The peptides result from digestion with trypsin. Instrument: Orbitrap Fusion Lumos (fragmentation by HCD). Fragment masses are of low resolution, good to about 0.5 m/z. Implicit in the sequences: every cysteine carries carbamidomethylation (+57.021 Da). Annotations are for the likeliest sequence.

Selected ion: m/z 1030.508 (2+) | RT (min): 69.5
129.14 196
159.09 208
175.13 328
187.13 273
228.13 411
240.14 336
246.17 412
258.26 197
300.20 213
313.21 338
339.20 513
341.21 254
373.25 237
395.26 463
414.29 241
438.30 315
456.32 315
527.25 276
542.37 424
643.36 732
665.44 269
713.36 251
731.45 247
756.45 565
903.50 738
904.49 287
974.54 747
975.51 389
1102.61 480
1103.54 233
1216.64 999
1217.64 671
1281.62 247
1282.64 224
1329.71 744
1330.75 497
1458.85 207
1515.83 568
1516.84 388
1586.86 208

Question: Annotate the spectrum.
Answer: {"y(1)+": 175.13, "y(3)+": 395.26, "y(4)+": 542.37, "y(5)+": 643.36, "y(6)+": 756.45, "y(7)+": 903.50, "y(8)+": 974.54, "y(9)+": 1102.61, "y(10)+": 1216.64, "y(11)+": 1329.71, "y(11)++": 665.44, "y(12)+": 1458.85, "y(13)+": 1515.83, "y(14)+": 1586.86, "b(3)+": 246.17, "b(8)+": 731.45, "b(3)-H2O+": 228.13, "b(4)-H2O+": 341.21, "b(5)-H2O+": 456.32, "b(6)-H2O+": 527.25, "b(8)-H2O+": 713.36, "y(7)+ iso1": 904.49, "y(8)+ iso1": 975.51, "y(9)+ iso1": 1103.54, "y(10)+ iso1": 1217.64, "y(11)+ iso1": 1330.75, "y(13)+ iso1": 1516.84}

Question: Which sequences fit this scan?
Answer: {"SGTIDAGELNQAFLTFGYR": "99%"}

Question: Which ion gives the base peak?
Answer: The peak at m/z 1216.64 belongs to y(10)+, i.e. the last 10 residues (NQAFLTFGYR), charge 1+.